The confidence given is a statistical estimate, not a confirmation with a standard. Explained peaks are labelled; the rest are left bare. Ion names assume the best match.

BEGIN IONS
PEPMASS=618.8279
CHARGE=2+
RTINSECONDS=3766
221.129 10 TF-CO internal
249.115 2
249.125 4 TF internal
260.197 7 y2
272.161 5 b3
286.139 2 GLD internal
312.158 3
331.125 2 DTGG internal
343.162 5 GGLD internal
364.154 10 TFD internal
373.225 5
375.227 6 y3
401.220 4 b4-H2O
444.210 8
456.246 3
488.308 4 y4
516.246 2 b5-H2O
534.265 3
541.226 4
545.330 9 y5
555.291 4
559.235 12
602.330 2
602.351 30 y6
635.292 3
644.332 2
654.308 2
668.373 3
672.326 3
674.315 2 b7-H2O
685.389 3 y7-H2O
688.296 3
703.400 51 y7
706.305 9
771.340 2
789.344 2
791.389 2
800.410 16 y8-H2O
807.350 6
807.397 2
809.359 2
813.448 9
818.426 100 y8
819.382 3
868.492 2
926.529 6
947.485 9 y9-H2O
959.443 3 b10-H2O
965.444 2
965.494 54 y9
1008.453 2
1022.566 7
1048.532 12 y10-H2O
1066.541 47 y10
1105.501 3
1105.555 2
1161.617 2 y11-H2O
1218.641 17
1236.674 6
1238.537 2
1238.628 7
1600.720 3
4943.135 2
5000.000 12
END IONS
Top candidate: GITFDTGGLDIK (almost certain)
Mods: none; Chemical formula: C55H89N13O19; Residues whose order the peaks leave open: G1-I2, I11-K12

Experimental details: Sample origin: Adineta vaga. Experimental condition: material: whole animal soluble protein extract. Protein cleavage by trypsin. The spectra were recorded on timsTOF Pro.